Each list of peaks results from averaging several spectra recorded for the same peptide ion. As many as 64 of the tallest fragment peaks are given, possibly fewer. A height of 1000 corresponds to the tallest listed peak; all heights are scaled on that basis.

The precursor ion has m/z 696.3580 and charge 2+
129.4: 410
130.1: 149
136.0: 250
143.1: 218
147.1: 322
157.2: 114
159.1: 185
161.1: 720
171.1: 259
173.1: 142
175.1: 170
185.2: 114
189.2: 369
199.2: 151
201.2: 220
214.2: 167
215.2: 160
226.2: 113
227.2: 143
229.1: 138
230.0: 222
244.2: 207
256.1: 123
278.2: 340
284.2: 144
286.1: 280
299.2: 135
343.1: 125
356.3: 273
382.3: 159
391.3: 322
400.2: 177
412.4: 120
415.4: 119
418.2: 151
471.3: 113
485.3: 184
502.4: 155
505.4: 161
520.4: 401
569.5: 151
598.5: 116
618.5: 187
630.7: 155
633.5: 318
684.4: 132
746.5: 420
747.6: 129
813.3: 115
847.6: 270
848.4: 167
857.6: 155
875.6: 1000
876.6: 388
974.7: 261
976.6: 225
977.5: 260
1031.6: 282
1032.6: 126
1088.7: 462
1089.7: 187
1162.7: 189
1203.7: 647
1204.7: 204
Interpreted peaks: 147.1 y1; 278.2 y2; 391.3 y3; 520.4 y4; 633.5 y5; 746.5 y6; 875.6 y7; 974.7 y8; 1031.6 y9; 1088.7 y10; 1203.7 y11; 189.2 b2; 418.2 b5; 502.4 y4-H2O; 857.6 y7-H2O; 171.1 b2-H2O; 286.1 b3-H2O; 343.1 b4-H2O; 400.2 b5-H2O; 161.1 a2; 747.6 y6 M+1; 876.6 y7 M+1; 1032.6 y9 M+1; 1089.7 y10 M+1; 1204.7 y11 M+1
Candidates, best first:
1) TSDGGVELLELMK, firm
Chemical formula: C59H102N14O22S | Theoretical neutral mass: 1390.7014 Da | Share of listed intensity explained: 55% | Bonds covered: 11 of 12 | Order not shown by the fragments: T1-S2

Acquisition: Organism of origin: Zea mays. Fragmentation mode: HCD. Fragment masses are of low resolution, good to about 0.5 m/z.